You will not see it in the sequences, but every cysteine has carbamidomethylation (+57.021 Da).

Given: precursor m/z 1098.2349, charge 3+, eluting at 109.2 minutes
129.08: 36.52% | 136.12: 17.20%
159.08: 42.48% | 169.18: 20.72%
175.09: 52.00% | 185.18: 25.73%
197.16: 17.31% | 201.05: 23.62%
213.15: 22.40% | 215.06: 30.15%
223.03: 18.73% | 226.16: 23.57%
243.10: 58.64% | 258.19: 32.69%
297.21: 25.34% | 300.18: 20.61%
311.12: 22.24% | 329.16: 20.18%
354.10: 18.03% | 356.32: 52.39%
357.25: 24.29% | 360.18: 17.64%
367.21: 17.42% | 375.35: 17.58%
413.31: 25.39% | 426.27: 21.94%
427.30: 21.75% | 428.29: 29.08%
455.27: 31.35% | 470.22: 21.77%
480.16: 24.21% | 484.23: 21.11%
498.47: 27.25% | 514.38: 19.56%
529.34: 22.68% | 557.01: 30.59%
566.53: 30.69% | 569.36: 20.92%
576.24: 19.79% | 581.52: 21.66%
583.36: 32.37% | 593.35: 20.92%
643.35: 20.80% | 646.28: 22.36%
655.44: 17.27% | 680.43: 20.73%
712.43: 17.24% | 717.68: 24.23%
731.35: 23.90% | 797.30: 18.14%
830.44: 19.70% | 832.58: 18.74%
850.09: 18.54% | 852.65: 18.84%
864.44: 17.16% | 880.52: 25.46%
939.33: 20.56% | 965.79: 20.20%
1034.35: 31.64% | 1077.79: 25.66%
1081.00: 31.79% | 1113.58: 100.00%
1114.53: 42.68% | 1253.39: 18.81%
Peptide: ELIVAWVQSLPAGAWLAFQVPGNFDSPSHR
Assignment confidence: 90%
Mods: none
Formula: C154H226N40O41
Calculated monoisotopic mass: 3291.6829 Da
Error: -0.0 ppm
Explained intensity: 29%
Bond coverage: 8 of 29
From protein: Trans-aconitate 2-methyltransferase (tam, I7G3M9)
Position in protein: 107-136
Organism: Mycolicibacterium smegmatis
Neutral mass: 3291.683 Da
Order not fixed by the main ion series: E1-L2, A5-W6, V7-L10, P11-V20, P21-D25, S26-H29
Peak assignments: {"159.08": "imm. W", "175.09": "y1", "215.06": "a2", "243.10": "b2", "356.32": "b3", "455.27": "b4", "583.36": "y5", "712.43": "b6", "1077.79": "y20^2+", "1113.58": "y10", "1114.53": "y10 isotope"}

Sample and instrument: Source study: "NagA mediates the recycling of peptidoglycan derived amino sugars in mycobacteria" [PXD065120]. The sample material stems from Mycolicibacterium smegmatis. Proteins were proteolysed with trypsin. Analysis was carried out on Orbitrap Fusion. Low-resolution MS/MS; allow 0.5 m/z on fragment masses.